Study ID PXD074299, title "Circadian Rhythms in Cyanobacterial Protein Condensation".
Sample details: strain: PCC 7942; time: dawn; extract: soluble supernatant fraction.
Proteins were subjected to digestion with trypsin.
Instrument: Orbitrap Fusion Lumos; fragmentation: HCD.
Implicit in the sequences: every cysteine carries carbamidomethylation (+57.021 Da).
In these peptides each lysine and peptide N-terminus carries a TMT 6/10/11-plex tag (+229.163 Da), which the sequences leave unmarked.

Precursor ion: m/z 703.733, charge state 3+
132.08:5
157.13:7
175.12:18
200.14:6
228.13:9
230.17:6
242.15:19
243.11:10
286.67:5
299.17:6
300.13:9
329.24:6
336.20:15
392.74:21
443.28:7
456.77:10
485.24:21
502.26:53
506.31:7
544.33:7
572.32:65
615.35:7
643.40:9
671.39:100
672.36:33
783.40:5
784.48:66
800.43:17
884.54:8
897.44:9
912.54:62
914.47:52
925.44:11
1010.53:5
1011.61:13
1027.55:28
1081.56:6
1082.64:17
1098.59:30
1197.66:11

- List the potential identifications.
  VNEVLQVAINQGLPTER
Posterior probability: 99%

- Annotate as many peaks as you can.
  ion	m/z
y1	175.12
QV-28 internal	200.14
QV internal	228.13
tag ion	230.17
LQ internal	242.15
NQ internal	243.11
y5-18^2	299.17
NQG internal	300.13
b1	329.24
b2	443.28
y4-17	485.24
y4	502.26
a3	544.33
b3	572.32
y5	615.35
a4	643.40
b4	671.39
y7-17	783.40
b5	784.48
y7	800.43
a6	884.54
y8-17	897.44
b6	912.54
y8	914.47
y9-17	1010.53
b7	1011.61
y9	1027.55
y10-17	1081.56
b8	1082.64
y10	1098.59
y11	1197.66

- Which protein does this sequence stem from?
  ATPase (Synpcc7942_2071, Q31LG8), residues 571 to 587 (other genes whose proteins hold it: 1).

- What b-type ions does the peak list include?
  b1, b2, b3, b4, b5, b6, b7 and b8.